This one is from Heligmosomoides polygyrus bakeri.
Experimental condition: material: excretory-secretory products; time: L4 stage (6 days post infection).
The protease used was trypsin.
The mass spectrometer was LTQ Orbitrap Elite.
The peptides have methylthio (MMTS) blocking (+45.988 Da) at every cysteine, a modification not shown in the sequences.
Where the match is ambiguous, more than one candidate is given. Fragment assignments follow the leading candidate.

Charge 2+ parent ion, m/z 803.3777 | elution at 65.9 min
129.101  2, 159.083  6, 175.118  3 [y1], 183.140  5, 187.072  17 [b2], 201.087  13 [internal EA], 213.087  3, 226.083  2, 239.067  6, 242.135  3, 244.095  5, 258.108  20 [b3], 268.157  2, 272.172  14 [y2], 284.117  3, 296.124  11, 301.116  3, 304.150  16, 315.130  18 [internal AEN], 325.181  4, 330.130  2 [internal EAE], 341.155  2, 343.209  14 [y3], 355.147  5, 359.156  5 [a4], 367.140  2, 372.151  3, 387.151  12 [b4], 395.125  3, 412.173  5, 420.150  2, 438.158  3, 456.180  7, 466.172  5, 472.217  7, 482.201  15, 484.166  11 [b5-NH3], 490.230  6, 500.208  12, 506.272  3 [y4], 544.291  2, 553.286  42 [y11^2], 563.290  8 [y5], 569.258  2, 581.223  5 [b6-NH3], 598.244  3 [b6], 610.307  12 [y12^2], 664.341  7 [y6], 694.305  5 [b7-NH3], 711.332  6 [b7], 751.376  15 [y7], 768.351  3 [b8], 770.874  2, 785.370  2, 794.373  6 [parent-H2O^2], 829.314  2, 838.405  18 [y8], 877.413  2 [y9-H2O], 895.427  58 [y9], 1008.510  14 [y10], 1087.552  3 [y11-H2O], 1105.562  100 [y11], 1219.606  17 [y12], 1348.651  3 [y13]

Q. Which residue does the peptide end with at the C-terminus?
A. Arginine, symbol R.

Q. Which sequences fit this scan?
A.
  GEAENPLGSSTGYAPR, probability 99%

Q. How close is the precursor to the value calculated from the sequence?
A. Taking 803.3788 as the calculated m/z, the error equals -1.4 ppm.